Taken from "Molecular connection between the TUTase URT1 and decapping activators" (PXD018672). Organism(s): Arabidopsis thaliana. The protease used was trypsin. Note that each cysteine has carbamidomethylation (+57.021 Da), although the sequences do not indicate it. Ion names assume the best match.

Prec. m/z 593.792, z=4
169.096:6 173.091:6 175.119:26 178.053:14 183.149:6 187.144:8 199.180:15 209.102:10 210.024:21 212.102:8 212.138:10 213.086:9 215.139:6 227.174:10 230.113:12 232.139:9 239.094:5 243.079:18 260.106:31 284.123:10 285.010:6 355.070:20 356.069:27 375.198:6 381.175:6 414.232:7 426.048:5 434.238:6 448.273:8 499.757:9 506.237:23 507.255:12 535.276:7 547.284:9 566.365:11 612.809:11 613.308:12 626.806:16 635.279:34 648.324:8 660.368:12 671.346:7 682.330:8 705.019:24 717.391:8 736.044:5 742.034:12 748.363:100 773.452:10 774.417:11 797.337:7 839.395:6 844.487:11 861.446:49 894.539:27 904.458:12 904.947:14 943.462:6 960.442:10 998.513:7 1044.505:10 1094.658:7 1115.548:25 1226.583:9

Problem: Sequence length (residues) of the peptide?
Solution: The peptide is 21 residues long.

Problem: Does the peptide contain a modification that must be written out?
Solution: The answer is no.

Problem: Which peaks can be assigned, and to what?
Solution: 175.119 = y1; 199.180 = internal IL-CO; 209.102 = internal AH; 212.102 = internal QT-H2O; 227.174 = internal IL; 230.113 = internal QT; 243.079 = b2-NH3; 260.106 = b2; 375.198 = y3; 499.757 = y8²⁺; 506.237 = y4; 535.276 = y9²⁺; 635.279 = y5; 648.324 = y11²⁺; 671.346 = y18³⁺; 705.019 = y19³⁺; 748.363 = y6; 861.446 = y7; 904.458 = y16²⁺; 998.513 = y8

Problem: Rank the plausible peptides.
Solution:
  MQTGFGADRIPEAHILEMAER, almost certain, 99%

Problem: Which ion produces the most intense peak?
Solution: That's y6 at m/z 748.363, in other words the last 6 residues (LEMAER), charge 1+.

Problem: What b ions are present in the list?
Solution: b2.

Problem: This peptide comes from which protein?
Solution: Ribonuclease TUDOR 2 (TSN2, Q9FLT0), residues 679 to 699 (not unique: other genes encoding it, 1).

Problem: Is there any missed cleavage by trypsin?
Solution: The sequence shows 1: after R9.